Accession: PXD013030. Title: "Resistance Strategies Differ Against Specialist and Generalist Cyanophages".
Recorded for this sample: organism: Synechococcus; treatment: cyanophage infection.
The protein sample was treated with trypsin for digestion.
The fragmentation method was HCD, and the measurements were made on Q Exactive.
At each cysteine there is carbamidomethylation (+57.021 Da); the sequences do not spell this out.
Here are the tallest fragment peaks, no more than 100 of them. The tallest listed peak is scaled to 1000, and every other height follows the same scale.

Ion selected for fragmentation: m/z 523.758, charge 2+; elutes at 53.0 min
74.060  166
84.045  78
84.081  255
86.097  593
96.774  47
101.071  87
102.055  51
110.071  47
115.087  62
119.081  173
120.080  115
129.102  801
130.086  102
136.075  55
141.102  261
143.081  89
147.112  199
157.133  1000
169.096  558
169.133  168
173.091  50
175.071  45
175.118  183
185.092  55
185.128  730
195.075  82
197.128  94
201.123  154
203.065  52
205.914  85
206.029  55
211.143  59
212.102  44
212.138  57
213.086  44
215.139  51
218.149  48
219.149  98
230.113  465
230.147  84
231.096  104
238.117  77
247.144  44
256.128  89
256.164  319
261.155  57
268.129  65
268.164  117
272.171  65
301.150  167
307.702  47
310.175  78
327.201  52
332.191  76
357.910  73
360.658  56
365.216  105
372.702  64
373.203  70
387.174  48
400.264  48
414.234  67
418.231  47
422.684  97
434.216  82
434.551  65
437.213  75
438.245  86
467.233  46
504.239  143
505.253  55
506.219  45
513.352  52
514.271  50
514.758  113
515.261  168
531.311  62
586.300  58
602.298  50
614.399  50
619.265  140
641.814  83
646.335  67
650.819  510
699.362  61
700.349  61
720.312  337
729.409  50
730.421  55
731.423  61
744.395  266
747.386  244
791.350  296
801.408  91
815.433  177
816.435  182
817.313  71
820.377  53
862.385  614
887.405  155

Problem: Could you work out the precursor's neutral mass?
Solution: Computed: 1045.501 Da. Method: (m/z − 1.00728) × 2.

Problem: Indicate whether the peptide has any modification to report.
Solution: Modifications to report: none.

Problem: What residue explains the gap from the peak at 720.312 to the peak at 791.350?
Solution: A difference of 71.038 is observed; it matches alanine (A), residue mass 71.037.

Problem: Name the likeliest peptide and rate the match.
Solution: ALAATDGDANK (prob. 0.99)

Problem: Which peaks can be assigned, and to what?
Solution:
157.13: a(2)
129.10: y(1)-H2O
185.13: b(2)
862.39: y(9)
86.10: Imm-L/I
720.31: y(7)
256.16: b(3)
791.35: y(8)
84.08: Imm-K-NH3
147.11: y(1)
74.06: Imm-T
504.24: y(5)
619.27: y(6)
130.09: y(1)-NH3
332.19: y(3)
261.16: y(2)
360.66: y(7)(2+)
327.20: b(4)
387.17: y(8)-H2O(2+)

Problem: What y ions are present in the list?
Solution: y1, y2, y3, y5, y6, y7, y8 and y9.